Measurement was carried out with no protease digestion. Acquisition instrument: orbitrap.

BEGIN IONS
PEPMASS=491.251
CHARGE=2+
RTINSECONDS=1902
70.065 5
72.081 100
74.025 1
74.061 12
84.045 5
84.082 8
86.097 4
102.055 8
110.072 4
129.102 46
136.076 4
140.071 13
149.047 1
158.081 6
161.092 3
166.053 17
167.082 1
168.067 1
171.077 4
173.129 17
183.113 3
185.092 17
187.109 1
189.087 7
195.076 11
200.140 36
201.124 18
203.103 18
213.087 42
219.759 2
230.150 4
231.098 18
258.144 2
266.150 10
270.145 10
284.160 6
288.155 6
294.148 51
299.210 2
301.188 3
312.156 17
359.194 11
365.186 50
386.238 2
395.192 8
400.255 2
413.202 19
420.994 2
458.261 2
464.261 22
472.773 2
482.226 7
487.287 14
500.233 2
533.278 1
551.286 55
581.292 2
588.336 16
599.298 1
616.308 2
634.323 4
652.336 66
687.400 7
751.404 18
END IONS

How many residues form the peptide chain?
9 amino acid residues.

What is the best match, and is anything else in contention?
ETVTSVAKM(ox)
Posterior probability: 99%

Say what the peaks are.
72.081 is imm(V); 74.061 is imm(T); 84.045 is imm(E-H2O); 84.082 is imm(K-NH3); 102.055 is a1; 161.092 is TS-CO internal; 166.053 is y1; 171.077 is TS-H2O internal; 173.129 is TV-CO internal; 183.113 is TV-H2O internal; 187.109 is SV internal; 189.087 is TS internal; 200.140 is AK internal; 201.124 is TV internal; 203.103 is a2; 213.087 is b2-H2O; 230.150 is y2-CH4SO; 231.098 is b2; 258.144 is SVA internal; 270.145 is VTS-H2O internal; 288.155 is VTS internal; 294.148 is y2; 299.210 is VAK internal; 301.188 is y3-CH4SO; 312.156 is b3-H2O; 359.194 is TSVA internal; 365.186 is y3; 386.238 is SVAK internal; 400.255 is y4-CH4SO; 413.202 is b4-H2O; 487.287 is y5-CH4SO; 500.233 is b5-H2O; 533.278 is y5-H2O; 551.286 is y5; 588.336 is y6-CH4SO; 634.323 is y6-H2O; 652.336 is y6; 751.404 is y7

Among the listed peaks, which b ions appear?
b2.

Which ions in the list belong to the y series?
y1, y2, y3, y5, y6 and y7.

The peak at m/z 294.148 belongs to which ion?
The peak at m/z 294.148 is y2: the last 2 residues (KM), charge 1+.